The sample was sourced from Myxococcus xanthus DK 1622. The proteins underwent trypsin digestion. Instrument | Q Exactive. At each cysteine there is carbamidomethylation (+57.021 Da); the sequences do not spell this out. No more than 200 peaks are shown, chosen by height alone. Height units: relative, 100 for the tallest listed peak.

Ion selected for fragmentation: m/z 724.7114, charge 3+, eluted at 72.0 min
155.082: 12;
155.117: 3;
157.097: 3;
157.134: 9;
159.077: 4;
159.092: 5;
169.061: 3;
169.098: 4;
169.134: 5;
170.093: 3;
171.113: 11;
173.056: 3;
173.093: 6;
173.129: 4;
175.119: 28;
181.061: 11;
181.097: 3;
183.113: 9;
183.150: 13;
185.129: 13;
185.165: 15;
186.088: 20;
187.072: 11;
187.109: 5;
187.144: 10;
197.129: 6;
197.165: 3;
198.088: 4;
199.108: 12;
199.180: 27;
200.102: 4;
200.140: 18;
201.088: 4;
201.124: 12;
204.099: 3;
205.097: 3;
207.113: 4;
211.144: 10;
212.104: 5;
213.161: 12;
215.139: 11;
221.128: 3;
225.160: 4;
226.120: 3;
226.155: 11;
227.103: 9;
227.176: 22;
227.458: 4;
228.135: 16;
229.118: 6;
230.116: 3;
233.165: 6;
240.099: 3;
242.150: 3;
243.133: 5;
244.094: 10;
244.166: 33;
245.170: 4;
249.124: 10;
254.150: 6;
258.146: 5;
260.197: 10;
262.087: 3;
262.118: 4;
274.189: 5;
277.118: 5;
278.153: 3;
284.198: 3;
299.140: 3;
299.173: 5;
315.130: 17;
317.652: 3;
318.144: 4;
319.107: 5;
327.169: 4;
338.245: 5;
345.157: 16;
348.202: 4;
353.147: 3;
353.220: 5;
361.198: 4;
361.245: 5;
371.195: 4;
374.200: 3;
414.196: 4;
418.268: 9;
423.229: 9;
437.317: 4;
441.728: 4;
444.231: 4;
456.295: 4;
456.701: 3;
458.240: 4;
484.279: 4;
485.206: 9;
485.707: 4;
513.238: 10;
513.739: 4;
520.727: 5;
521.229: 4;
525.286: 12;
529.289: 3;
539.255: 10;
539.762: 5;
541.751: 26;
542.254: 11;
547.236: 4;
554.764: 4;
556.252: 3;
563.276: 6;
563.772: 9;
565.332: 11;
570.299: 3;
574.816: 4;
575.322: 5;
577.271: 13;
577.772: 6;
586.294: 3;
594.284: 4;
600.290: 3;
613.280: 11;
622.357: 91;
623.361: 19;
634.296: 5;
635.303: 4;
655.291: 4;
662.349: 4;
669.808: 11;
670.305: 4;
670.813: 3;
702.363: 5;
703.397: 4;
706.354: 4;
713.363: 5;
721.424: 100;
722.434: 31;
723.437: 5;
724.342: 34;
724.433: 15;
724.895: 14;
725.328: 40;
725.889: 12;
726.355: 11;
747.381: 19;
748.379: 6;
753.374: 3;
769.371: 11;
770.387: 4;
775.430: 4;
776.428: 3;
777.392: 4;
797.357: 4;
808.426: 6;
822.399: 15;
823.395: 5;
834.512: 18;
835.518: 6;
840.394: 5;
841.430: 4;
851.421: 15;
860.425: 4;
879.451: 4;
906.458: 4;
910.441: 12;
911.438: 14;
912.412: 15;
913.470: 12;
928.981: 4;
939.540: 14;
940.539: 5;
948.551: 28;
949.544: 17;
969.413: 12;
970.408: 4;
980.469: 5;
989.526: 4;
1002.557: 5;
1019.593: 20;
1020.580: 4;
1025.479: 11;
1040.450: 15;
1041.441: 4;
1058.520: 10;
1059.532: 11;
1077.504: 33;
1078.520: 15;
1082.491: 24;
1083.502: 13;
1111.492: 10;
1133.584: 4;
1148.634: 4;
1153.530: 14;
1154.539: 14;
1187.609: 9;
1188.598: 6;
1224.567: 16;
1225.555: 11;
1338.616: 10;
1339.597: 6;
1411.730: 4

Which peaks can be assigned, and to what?
y2 +LK 260.20 | y3 +T 361.25 | y4 +G 418.27 | y5 +F 565.33 | y6 +G 622.36 | y7 +V 721.42 | y8 +I 834.51 | y9 +N 948.55 | y10 +A 1019.59 | y14++ 713.36 | b2 +IP 211.14 | b6 575.32 | b8 +GN[Deamidated] 747.38 | b8++ 374.20 | b9 +Y 910.44 | b10 +D 1025.48 | b10++ 513.24 | b11 +G 1082.49 | b11++ 541.75 | b12 +A 1153.53 | b12++ 577.27 | b13 +A 1224.57 | b14 +N 1338.62 | b14++ 669.81 | b15++ +I 726.36 | y4-NH3++ 201.12 | y10-NH3 1002.56 | a2 183.15 | internal-GAA 200.10 | internal-DGA 244.09 | internal-GFG 262.12 | internal-ANI 299.17 | internal-DGAA 315.13 | internal-PIH 348.20 | b10++ isotope 513.74 | b11++ isotope 542.25 | b12++ isotope 577.77 | y6 isotope 623.36 | b14++ isotope 670.31 | b14++ 2nd isotope 670.81 | y7 isotope 722.43 | y7 2nd isotope 723.44 | b8 isotope 748.38 | y8 isotope 835.52 | b11 isotope 1083.50 | b12 isotope 1154.54

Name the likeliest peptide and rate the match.
IPIHGGGN[Deamidated]YDGAANIVGFGTLK [fairly high]

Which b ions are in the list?
b2, b6, b8, b9, b10, b11, b12, b13, b14 and b15.

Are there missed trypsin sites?
The peptide contains none.